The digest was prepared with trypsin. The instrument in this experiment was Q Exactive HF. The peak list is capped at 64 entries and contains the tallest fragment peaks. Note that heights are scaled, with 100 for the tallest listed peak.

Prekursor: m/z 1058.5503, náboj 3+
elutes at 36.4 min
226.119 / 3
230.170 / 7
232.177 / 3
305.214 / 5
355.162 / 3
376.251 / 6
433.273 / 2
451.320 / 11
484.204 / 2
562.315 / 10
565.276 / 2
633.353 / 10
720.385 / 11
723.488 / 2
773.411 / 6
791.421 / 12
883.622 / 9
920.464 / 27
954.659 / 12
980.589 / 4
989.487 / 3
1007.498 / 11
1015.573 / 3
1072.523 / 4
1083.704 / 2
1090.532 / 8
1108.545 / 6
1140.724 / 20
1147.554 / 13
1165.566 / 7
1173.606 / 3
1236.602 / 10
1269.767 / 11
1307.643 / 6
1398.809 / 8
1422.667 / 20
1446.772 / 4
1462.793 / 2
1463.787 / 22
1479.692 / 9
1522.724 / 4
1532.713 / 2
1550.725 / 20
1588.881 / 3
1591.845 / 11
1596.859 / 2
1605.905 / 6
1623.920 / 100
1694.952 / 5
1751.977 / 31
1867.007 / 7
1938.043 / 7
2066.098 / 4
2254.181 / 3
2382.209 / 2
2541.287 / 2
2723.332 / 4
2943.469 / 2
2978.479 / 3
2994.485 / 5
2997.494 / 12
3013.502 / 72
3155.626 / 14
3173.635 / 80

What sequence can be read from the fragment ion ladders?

The precursor ion (m/z 1058.5503, charge 3+) has a neutral mass of 3172.629 Da.

From a start of water plus a proton (19.018), the y ions read from the C-terminal end:
y1 451.320: +432.302 = K(+304.21)
y2 883.622: +432.302 = K(+304.21)
y3 954.659: +71.037 = A
y4 1083.704: +129.045 = E
y5 1140.724: +57.020 = G
y6 1269.767: +129.043 = E
y7 1398.809: +129.042 = E
y9 1623.920: +225.111 = possibly P + Q (order not shown)
y10 1694.952: +71.032 = A
y11 1751.977: +57.025 = G
y12 1867.007: +115.030 = D
y13 1938.043: +71.036 = A
y 2066.098: +128.055 = possibly Q, or A + G (order not shown)
y 2254.181: +188.083 = possibly S + T (order not shown)
y 2541.287: +287.106 = a gap, left open
The whole peptide (MH+) lies 632.35 above the last y ion, matching a gap, left open

The b series is read from the N-terminus and starts from a proton (1.007):
b1 376.251: +375.244 = A with the terminal +304.21
b2 433.273: +57.022 = G
b3 562.315: +129.042 = E
b4 633.353: +71.038 = A
b5 720.385: +87.032 = S
b6 791.421: +71.036 = A
b7 920.464: +129.043 = E
b8 1007.498: +87.034 = S
b9 1108.545: +101.047 = T
b10 1165.566: +57.021 = G
b11 1236.602: +71.036 = A
b12 1307.643: +71.041 = A
b13 1422.667: +115.024 = D
b14 1479.692: +57.025 = G
b15 1550.725: +71.033 = A
b 2723.332: +1172.607 = a gap, left open
MH+ less water exceeds the last b ion by 432.29, corresponding to K(+304.21)

Result: [TMTpro]-AGEASAESTGAADGA[225.111]EEGEAK[TMTpro]K[TMTpro], incomplete where a mass is shown.

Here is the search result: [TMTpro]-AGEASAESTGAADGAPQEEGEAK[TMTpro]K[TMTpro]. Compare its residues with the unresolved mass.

The gap of 225.111 is PQ, calculated 225.111.
Whole peptide: calculated 3172.631 Da, measured 3172.629.

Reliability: confident, 99%
Marked peaks: 226.119 internal PQ | 305.214 cleaved tag | 355.162 internal PQE | 376.251 b1 | 433.273 b2 | 451.320 y1 | 484.204 internal PQEE | 562.315 b3 | 633.353 b4 | 720.385 b5 | 773.411 b6-H2O | 791.421 b6 | 883.622 y2 | 920.464 b7 | 954.659 y3 | 989.487 b8-H2O | 1007.498 b8 | 1083.704 y4 | 1090.532 b9-H2O | 1108.545 b9 | 1140.724 y5 | 1147.554 b10-H2O | 1165.566 b10 | 1236.602 b11 | 1269.767 y6 | 1307.643 b12 | 1398.809 y7 | 1422.667 b13 | 1479.692 b14 | 1522.724 a15 | 1532.713 b15-H2O | 1550.725 b15 | 1605.905 y9-H2O | 1623.920 y9 | 1694.952 y10 | 1751.977 y11 | 1867.007 y12 | 1938.043 y13 | 2066.098 y15 | 2254.181 y17 | 2541.287 y20 | 2723.332 b23 | 3173.635 precursor